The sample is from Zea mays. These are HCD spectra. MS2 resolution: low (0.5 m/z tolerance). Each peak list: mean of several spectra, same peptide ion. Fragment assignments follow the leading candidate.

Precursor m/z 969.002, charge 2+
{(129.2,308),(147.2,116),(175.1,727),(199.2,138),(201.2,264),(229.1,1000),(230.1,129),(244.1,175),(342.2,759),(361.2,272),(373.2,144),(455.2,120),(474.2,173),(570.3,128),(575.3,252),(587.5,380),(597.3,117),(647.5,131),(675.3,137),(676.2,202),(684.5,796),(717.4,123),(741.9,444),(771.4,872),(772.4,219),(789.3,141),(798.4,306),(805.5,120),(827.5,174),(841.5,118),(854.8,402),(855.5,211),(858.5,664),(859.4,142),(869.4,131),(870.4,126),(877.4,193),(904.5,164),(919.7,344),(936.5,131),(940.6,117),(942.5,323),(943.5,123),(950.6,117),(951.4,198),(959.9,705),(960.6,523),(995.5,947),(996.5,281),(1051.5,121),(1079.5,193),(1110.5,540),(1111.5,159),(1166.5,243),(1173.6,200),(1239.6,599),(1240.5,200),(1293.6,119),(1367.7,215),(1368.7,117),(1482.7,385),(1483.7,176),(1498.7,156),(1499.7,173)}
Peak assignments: 175.1 y1 +R; 361.2 y3 +AD; 474.2 y4 +I; 575.3 y5 +T; 771.4 y7 +PV; 858.5 y8 +S; 995.5 y9 +H; 1110.5 y10 +D; 1239.6 y11 +E; 1367.7 y12 +K; 684.5 y12^2+; 1482.7 y13 +D; 741.9 y13^2+; 798.4 y14^2+ +I; 854.8 y15^2+ +I; 919.7 y16^2+ +E; 229.1 b2 +VE; 342.2 b3 +I; 455.2 b4 +I; 570.3 b5 +D; 827.5 b7 +KE; 942.5 b8 +D; 1079.5 b9 +H; 1166.5 b10 +S; 841.5 y8-NH3; 201.2 a2; 959.9 p-H2O^2+; 772.4 y7 isotope; 859.4 y8 isotope; 943.5 b8 isotope; 996.5 y9 isotope; 1111.5 y10 isotope; 1240.5 y11 isotope; 1368.7 y12 isotope; 1483.7 y13 isotope
Proposed sequence: VEIIDKEDHSPVTIADR
Est. probability: 99%
Other possibilities: -
Formula: C83H137N23O30; Calculated monoisotopic mass: 1935.9902 Da; Residues the ladder does not order: P11-V12, A15-D16